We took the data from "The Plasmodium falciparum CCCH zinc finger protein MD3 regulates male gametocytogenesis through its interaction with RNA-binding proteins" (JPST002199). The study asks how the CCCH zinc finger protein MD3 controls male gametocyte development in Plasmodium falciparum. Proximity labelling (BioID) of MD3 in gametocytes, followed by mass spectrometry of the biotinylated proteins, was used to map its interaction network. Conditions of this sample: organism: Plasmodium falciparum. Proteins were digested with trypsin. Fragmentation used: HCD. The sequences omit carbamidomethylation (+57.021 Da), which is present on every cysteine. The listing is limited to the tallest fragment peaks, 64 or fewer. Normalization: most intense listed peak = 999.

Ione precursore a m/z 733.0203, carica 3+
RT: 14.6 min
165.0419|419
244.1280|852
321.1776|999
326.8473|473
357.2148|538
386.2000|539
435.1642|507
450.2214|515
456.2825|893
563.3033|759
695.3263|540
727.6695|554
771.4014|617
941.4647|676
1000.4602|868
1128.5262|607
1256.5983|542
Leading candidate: IDKVNQQDQQNDAHIESSK
How sure: 0.99
PTMs: none
Formula: C89H145N29O36
Calculated mass: 2196.0407 Da
Mass error: -0.7 ppm
Cleavages seen: 10 of 18
Assignments: internal DK 244.1280, y3+ 321.1776, b3+ 357.2148, y7++ 386.2000, y4+ 450.2214, b4+ 456.2825, y5+ 563.3033, y18+++ 695.3263, y7+ 771.4014, b8+ 941.4647, y9+ 1000.4602, y10+ 1128.5262, y11+ 1256.5983